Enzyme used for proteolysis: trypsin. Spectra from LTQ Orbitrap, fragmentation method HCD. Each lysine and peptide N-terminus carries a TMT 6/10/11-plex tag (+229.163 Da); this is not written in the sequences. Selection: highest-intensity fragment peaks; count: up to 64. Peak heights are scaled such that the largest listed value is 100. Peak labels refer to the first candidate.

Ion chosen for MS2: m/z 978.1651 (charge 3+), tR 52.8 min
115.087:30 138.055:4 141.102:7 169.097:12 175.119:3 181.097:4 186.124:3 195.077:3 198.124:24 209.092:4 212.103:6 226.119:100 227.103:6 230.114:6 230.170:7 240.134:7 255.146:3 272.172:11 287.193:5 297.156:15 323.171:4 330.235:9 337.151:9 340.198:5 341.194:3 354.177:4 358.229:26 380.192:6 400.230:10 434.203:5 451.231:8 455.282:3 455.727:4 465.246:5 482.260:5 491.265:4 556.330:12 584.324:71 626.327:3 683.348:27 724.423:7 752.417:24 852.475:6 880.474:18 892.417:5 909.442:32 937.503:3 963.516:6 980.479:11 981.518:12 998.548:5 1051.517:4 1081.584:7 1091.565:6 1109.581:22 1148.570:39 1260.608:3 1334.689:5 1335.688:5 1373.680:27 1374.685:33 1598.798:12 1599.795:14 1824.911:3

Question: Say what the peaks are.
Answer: 175.12 (y1), 272.17 (y2), 400.23 (y3), 626.33 (y5), 683.35 (y6), 909.44 (y8), 980.48 (y9), 1051.52 (y10), 1148.57 (y11), 1373.68 (y13), 1598.80 (y15), 287.19 (b1), 358.23 (b2), 455.28 (b3), 584.32 (b4), 752.42 (b6), 880.47 (b7), 981.52 (b8), 1109.58 (b9), 1334.69 (b11), 255.15 (y2-NH3), 892.42 (y8-NH3), 963.52 (b8-H2O), 1091.57 (b9-H2O), 330.24 (a2), 556.33 (a4), 724.42 (a6), 852.48 (a7), 1081.58 (a9), 141.10 (internal AP-CO), 169.10 (internal AP), 198.12 (internal QP-CO), 209.09 (internal PE-H2O), 212.10 (internal QT-H2O), 226.12 (internal QP), 227.10 (internal PE), 230.11 (internal QT), 240.13 (internal PAA), 297.16 (internal PAQ), 323.17 (internal PQP), 354.18 (internal QPQ), 451.23 (internal QPQP), 465.25 (internal PQPAA), 230.17 (tag ion), 1335.69 (b11 iso1), 1374.69 (y13 iso1), 1599.80 (y15 iso1)

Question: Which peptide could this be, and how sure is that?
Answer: GAPEPAQTQPQPQPQPAAPEGPEQPR - 99%

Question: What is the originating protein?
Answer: Protein MMP24OS (MMP24OS, A0A0U1RRL7), residues 10 to 35.

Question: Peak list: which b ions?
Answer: b1, b2, b3, b4, b6, b7, b8, b9 and b11.

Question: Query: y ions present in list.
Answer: y1, y2, y3, y5, y6, y8, y9, y10, y11, y13 and y15.